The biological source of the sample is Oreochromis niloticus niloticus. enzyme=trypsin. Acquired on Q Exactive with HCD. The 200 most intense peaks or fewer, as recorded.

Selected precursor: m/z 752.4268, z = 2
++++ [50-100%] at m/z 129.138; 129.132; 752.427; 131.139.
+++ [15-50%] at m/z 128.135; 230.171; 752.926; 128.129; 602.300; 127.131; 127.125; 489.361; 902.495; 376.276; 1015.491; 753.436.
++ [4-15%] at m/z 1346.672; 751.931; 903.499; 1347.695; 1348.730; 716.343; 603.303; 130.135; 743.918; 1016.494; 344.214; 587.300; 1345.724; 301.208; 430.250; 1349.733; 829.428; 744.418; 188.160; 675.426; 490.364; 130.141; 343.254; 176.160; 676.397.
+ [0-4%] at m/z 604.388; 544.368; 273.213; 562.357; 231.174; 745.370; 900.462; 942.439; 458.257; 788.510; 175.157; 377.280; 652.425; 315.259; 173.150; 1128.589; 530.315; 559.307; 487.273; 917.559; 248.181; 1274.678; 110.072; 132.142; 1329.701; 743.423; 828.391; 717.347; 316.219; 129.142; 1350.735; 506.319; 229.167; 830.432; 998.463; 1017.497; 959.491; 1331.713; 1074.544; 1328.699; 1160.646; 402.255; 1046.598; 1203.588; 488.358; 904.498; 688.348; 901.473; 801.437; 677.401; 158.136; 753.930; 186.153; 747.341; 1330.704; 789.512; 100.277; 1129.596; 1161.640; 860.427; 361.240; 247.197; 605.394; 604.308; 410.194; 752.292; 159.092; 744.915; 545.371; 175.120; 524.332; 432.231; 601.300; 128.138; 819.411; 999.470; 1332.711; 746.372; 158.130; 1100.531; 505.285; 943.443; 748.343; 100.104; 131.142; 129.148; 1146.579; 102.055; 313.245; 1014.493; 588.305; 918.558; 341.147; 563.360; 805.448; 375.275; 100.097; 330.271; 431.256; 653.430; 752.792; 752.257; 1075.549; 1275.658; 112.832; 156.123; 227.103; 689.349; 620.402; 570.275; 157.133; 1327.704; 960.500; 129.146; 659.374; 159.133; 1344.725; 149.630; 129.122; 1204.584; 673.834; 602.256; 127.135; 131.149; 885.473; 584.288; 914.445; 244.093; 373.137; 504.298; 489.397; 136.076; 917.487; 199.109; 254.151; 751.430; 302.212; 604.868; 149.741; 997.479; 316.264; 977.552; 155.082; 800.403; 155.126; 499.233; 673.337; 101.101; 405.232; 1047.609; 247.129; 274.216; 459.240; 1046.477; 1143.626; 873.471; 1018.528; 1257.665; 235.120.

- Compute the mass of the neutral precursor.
  1502.839 Da, obtained as 2 × (m/z − 1.00728).

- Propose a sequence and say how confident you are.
  - (+229.16)-NNEELADIK(+229.16) | confident

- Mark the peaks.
  y1 376.276
y2 489.361
y3 604.388
y4 675.426
y5 788.510
y6 917.559
y7 1046.598
y8 1160.646
b1 344.214
b2 458.257
b3 587.300
b4 716.343
b5 829.428
b6 900.462
b7 1015.491
b3-17 570.275
b7-18 997.479
b7-17 998.463
a1 316.219
a3 559.307
a4 688.348
a5 801.437
p-18^2 743.423
p-17^2 743.918
p^2 752.427
internal NEE 373.137
imm(E) 102.055
intact tag 230.171
reporter 127.125
reporter 127.131
reporter 127.135
reporter 128.129
reporter 128.135
reporter 128.138
reporter 129.132
reporter 129.138
reporter 129.142
reporter 129.146
reporter 130.135
reporter 130.141
reporter 131.139
reporter 131.142
reporter 131.149
reporter M+1 132.142
intact tag M+1 231.174
y1 M+1 377.280
y2 M+1 490.364
b3 M+1 588.305
y3 M+1 605.394
a4 M+1 689.349
b4 M+1 717.347
p-17^2 M+1 744.418
p-17^2 M+2 744.915
p^2 M+1 752.926
y5 M+1 789.512
b5 M+1 830.432
b6 M+1 901.473
y6 M+1 918.558
b7-17 M+1 999.470
b7 M+1 1016.494
b7 M+2 1017.497
y7 M+1 1047.609
y8 M+1 1161.640

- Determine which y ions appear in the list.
  y1, y2, y3, y4, y5, y6, y7 and y8.